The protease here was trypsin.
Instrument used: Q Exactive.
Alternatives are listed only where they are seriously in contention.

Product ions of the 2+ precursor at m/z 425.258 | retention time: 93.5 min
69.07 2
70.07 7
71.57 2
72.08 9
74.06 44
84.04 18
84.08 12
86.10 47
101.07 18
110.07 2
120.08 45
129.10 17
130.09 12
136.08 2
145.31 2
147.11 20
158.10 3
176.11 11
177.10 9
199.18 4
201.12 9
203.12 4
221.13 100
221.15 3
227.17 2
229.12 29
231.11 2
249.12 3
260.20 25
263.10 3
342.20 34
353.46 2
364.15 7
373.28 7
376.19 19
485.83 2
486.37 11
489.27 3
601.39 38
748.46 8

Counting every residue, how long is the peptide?
A total of 7 residues.

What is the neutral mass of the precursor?
848.501 Da, where the mass equals 2 times (m/z − 1.00728).

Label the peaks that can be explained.
y(1)+ +K (147.11) | y(2)+ +I (260.20) | y(3)+ +L (373.28) | y(4)+ +L (486.37) | y(5)+ +D (601.39) | y(6)+ +F (748.46) | b(2)+ +TF (249.12) | b(3)+ +D (364.15) | y(1)-H2O+ (129.10) | y(1)-NH3+ (130.09) | b(2)-H2O+ (231.11) | a(1)+ (74.06) | a(2)+ (221.13) | int. LL-CO (199.18) | int. DL-CO (201.12) | int. LL (227.17) | int. DL (229.12) | int. FD (263.10) | int. DLL (342.20) | int. FDL (376.19) | imm K-NH3 (84.08) | imm L/I (86.10) | imm F (120.08)

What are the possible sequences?
TFDLLIK
Estimated confidence: 90%
Other candidates: TFDIILK, 5%; TFDIIIK, 5%
I/L variants: identical fragment masses.